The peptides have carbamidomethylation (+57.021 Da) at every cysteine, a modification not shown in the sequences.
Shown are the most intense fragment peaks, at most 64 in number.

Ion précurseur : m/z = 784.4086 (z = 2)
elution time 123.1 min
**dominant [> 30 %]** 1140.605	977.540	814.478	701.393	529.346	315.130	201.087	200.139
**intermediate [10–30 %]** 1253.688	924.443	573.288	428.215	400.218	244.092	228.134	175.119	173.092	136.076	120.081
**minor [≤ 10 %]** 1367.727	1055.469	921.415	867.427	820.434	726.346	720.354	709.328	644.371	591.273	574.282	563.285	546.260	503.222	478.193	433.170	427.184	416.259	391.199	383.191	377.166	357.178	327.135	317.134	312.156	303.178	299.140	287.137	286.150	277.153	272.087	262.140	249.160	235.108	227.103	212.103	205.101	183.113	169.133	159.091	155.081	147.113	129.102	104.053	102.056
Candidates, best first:
1) AENIYYIGDLIQR (prob. 99%)
Mods: none
Molecular formula: C71H110N18O22
Mass error: -1.0 ppm
Bonds covered: 11 of 12
Precursor neutral mass: 1566.803 Da
Identified fragments:
  102.056 Imm-E
  136.076 Imm-Y
  173.092 a2
  175.119 y1
  200.139 int. NI-28
  201.087 b2
  228.134 int. NI
  244.092 int. EN
  249.160 int. IY-28
  277.153 int. IY
  286.150 y2-17
  287.137 a3
  299.140 int. YY-28
  303.178 y2
  315.130 b3
  327.135 int. YY
  357.178 int. ENI
  391.199 int. NIY
  400.218 a4
  416.259 y3
  428.215 b4
  529.346 y4
  563.285 a5
  591.273 b5
  644.371 y5
  701.393 y6
  814.478 y7
  867.427 b7
  924.443 b8
  977.540 y8
  1140.605 y9
  1253.688 y10
  1367.727 y11

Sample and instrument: Peptides were produced with trypsin as the protease. Fragmentation was carried out by HCD, with Q Exactive HF as the instrument.